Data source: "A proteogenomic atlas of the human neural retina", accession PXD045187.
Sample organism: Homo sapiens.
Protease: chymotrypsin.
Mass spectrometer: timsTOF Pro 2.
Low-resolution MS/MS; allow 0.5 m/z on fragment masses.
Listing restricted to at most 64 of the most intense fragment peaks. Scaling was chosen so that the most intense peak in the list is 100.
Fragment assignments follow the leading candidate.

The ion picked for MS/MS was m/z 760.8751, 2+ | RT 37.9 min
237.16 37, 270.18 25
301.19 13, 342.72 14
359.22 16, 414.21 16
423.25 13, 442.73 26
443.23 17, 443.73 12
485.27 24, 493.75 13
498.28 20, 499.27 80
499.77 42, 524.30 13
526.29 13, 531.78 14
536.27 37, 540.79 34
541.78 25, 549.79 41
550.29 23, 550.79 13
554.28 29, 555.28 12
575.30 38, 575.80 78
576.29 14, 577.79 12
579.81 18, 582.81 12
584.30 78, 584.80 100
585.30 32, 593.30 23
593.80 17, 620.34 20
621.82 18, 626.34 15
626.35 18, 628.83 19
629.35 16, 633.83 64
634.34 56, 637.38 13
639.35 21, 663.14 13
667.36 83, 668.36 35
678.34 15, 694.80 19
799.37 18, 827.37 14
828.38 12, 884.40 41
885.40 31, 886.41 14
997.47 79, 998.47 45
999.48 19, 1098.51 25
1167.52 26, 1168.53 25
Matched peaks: 237.16 -> y2; 414.21 -> b7++; 423.25 -> y4; 442.73 -> b8++; 499.27 -> b9++; 524.30 -> y5; 526.29 -> a5; 536.27 -> b5-H2O; 549.79 -> b10++; 554.28 -> b5; 555.28 -> b5 13C; 593.30 -> b11++; 637.38 -> y6; 639.35 -> a6; 667.36 -> b6; 668.36 -> b6 13C; 678.34 -> b13++; 799.37 -> a7; 827.37 -> b7; 884.40 -> b8; 997.47 -> b9; 998.47 -> b9 13C; 1098.51 -> b10; 1167.52 -> y11 or b11-H2O
Possible identities:
* SHESIIC[Carbamidomethyl]GITSVAF - firm
Formula: C66H105N17O22S
Monoisotopic mass: 1519.7341 Da
Mass error: +1.0 ppm
Explained intensity: 42%
Backbone bonds with an ion: 9 of 13
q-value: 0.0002
From protein: Guanine nucleotide-binding protein G(I)/G(S)/G(T) subunit beta-3 (GNB3, P16520)
Position in protein: 265-278
Organism: Homo sapiens
Neutral mass: 1519.736 Da